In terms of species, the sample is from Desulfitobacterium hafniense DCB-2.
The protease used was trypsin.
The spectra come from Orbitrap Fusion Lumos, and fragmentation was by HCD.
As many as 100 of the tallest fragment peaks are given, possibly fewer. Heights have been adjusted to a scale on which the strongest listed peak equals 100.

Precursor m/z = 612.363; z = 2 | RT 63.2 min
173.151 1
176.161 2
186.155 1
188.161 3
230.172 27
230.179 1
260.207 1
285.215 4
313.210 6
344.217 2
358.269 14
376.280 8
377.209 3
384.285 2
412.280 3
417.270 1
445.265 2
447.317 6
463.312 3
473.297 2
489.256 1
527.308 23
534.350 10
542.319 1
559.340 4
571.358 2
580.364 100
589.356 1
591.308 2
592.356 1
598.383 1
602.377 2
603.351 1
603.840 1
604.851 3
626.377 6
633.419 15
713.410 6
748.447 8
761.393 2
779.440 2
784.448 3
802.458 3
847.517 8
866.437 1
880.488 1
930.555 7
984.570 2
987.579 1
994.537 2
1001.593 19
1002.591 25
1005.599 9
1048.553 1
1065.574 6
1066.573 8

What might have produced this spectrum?
- [TMT6plex]-M[Oxidation]VDVSAK[TMT6plex], probability 99%

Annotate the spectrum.
y1 at 376.280, y2 at 447.317, y3 at 534.350, y4 at 633.419, y5 at 748.447, y6 at 847.517, b1 at 377.209, b3 at 591.308, y1-H2O at 358.269, b2-CH4SO at 412.280, b3-CH4SO at 527.308, b4-CH4SO at 626.377, b5-CH4SO at 713.410, b6-CH4SO at 784.448, precursor-CH4SO^2 at 580.364, intact tag at 230.172

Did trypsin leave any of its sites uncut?
No missed cleavages.

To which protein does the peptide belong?
Cyclic pyranopterin monophosphate synthase (moaC, B8FNT2), residues 14 to 20.

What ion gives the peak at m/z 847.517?
That's y6 at m/z 847.517, in other words the last 6 residues (VDVSAK), charge 1+.